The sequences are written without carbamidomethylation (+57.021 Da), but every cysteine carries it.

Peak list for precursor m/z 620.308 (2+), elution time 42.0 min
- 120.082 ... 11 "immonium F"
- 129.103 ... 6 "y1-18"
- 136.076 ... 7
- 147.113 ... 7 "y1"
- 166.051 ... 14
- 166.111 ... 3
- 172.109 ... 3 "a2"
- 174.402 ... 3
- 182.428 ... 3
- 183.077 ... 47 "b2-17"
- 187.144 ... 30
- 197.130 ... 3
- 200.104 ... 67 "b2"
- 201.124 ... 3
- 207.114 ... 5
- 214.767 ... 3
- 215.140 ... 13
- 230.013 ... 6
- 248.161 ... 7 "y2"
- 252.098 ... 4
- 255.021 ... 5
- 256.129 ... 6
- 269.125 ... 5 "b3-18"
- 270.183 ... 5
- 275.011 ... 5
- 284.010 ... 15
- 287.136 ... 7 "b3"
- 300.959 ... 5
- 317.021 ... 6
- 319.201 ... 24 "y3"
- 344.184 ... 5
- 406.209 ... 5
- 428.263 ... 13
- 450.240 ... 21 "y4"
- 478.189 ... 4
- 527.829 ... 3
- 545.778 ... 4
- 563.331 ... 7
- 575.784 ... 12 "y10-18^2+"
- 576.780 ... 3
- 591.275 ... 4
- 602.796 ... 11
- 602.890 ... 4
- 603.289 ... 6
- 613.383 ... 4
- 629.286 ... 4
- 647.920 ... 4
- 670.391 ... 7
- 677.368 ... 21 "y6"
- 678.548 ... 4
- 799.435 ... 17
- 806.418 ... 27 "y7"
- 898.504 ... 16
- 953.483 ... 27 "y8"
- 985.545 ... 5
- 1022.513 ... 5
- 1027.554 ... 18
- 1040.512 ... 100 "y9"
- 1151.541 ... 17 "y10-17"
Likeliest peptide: AQSFENLMATK
Estimated probability: 99%
Elemental formula: C53H86N14O18S
Monoisotopic mass: 1238.5965 Da
Intensity explained: 58%
Bond coverage: 8 of 10
Protein: Regulator of G-protein signaling 13 (RGS13, O14921)
Position in protein: 32-42
Neutral mass: 1238.601 Da
Order taken from the database: A1-Q2, N6-L7

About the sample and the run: The sample was obtained from Homo sapiens. The fragmentation method was HCD.